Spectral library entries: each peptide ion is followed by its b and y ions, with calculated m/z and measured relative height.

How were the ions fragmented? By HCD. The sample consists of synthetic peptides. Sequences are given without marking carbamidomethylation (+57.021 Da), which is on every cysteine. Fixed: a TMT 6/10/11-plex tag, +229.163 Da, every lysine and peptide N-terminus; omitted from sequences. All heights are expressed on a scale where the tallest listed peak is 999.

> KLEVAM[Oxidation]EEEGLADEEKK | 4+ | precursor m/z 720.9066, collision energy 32
367.270 200 (y2++); 376.276 400 (y1+); 415.281 799 (b3++); 431.792 200 (y3++); 464.815 400 (b4++); 496.313 999 (y4++);
500.334 599 (b5++); 553.827 200 (y5++); 573.852 200 (b6++); 589.345 400 (y6++); 638.373 200 (b7++); 674.398 799 (y8++);
702.894 400 (b8++); 738.919 599 (y9++); 767.415 200 (b9++); 795.926 200 (b10++); 803.440 400 (y10++); 852.468 200 (b11++);
867.962 400 (y11++); 941.479 200 (y12++); 945.500 400 (b13++)

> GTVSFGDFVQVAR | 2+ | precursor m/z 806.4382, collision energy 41
175.119 949 (y1+); 246.156 120 (y2+); 287.192 340 (b1+); 345.224 90 (y3+); 388.239 470 (b2+); 473.283 60 (y4+);
487.308 290 (b3+); 572.352 60 (y5+); 574.340 330 (b4+); 719.420 699 (y6+); 721.408 110 (b5+); 778.430 80 (b6+);
834.447 30 (y7+); 891.468 70 (y8+); 893.457 999 (b7+); 1038.537 70 (y9+); 1040.525 340 (b8+); 1125.569 120 (y10+);
1139.593 100 (b9+); 1224.637 60 (y11+); 1267.652 20 (b10+); 1325.685 30 (y12+); 1437.758 80 (b12+)

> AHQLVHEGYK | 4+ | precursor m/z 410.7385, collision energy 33
219.637 240 (b2++); 270.173 110 (y2++); 283.666 689 (b3++); 301.207 470 (b1+); 305.850 120 (b6+++); 340.208 490 (b4++);
348.864 80 (b7+++); 367.872 80 (b8+++); 376.276 999 (y1+); 389.742 150 (b5++); 431.735 220 (y5++); 438.266 400 (b2+);
458.272 120 (b6++); 481.269 30 (y6++); 522.793 20 (b7++); 537.811 20 (y7++); 539.339 240 (y2+); 551.304 40 (b8++);
566.325 120 (b3+); 596.361 410 (y3+); 679.409 120 (b4+); 725.403 150 (y4+); 778.477 160 (b5+); 862.462 30 (y5+)

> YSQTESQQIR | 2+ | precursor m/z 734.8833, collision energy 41
175.119 999 (y1+); 288.203 150 (y2+); 393.234 559 (b1+); 416.262 110 (y3+); 480.266 330 (b2+); 544.320 80 (y4+);
608.324 539 (b3+); 631.352 639 (y5+); 709.372 460 (b4+); 760.395 150 (y6+); 838.414 659 (b5+); 861.442 200 (y7+);
925.446 360 (b6+); 989.501 140 (y8+); 1053.505 270 (b7+); 1076.533 569 (y9+); 1181.564 140 (b8+)

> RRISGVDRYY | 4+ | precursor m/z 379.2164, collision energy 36
181.462 200 (b2+++); 182.081 300 (y1+); 193.639 40 (b1++); 267.175 210 (b5+++); 271.690 120 (b2++); 338.540 619 (b7+++);
345.145 140 (y2+); 371.748 270 (b4++); 386.271 290 (b1+); 390.574 120 (b8+++); 400.259 290 (b5++); 449.793 200 (b6++);
501.246 500 (y3+); 507.306 889 (b7++); 616.273 999 (y4+); 715.341 120 (y5+); 772.362 150 (y6+); 859.394 210 (y7+)

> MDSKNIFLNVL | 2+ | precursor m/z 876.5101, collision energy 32
231.170 20 (y2+); 361.211 20 (b1+); 476.238 110 (b2+); 517.789 70 (b5++); 574.331 170 (b6++); 647.865 380 (b7++);
704.407 380 (b8++); 761.429 999 (b9++); 810.963 529 (b10++); 1034.570 20 (b5+); 1147.655 20 (b6+); 1276.783 20 (y9+);
1294.723 20 (b7+); 1407.807 10 (b8+)